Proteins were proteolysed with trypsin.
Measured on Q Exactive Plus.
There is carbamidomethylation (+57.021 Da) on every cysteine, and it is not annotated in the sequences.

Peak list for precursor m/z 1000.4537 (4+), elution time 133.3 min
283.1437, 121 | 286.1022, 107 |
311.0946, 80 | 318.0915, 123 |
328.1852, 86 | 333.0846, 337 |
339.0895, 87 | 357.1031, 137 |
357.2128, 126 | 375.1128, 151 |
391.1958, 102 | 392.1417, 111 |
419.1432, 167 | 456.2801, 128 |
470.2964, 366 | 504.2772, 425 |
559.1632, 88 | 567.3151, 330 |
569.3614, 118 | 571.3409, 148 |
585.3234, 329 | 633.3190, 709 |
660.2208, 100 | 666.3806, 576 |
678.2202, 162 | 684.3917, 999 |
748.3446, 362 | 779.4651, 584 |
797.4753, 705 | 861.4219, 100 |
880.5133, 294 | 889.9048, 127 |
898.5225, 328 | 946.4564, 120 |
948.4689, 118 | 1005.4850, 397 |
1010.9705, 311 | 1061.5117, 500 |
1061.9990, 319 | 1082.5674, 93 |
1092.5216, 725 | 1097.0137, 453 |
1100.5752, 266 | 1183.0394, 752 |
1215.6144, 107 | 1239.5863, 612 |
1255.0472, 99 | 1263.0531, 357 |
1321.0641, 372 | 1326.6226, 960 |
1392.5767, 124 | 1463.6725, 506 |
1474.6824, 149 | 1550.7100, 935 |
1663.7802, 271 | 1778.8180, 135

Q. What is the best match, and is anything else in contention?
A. EVVKEVITSDDGSDCGDATELDISHSFSGSLDELSER
Confidence: 0.99
Lower-ranked matches: none close

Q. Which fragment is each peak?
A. 391.1958 is y3, 504.2772 is y4, 633.3190 is y5, 748.3446 is y6, 861.4219 is y7, 948.4689 is y8, 1005.4850 is y9, 1092.5216 is y10, 1239.5863 is y11, 1326.6226 is y12, 1463.6725 is y13, 1550.7100 is y14, 1663.7802 is y15, 1778.8180 is y16, 889.9048 is y16²⁺, 946.4564 is y17²⁺, 1010.9705 is y18²⁺, 1061.5117 is y19²⁺, 1097.0137 is y20²⁺, 1183.0394 is y22²⁺, 1263.0531 is y23²⁺, 1392.5767 is y26²⁺, 328.1852 is b3, 456.2801 is b4, 585.3234 is b5, 684.3917 is b6, 797.4753 is b7, 898.5225 is b8, 1100.5752 is b10, 1215.6144 is b11, 1474.6824 is b14, 567.3151 is b5-H2O, 666.3806 is b6-H2O, 779.4651 is b7-H2O, 880.5133 is b8-H2O, 1082.5674 is b10-H2O, 318.0915 is SDD internal, 333.0846 is DCG internal, 357.2128 is VKE internal, 375.1128 is SDDG internal, 419.1432 is TSDD internal, 470.2964 is KEVI internal

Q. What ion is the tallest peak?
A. For m/z 684.3917, the assignment is b6: the first 6 residues (EVVKEV), charge 1+.

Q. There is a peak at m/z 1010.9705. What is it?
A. At m/z 1010.9705: y18²⁺, corresponding to the last 18 residues (ELDISHSFSGSLDELSER), charge 2+.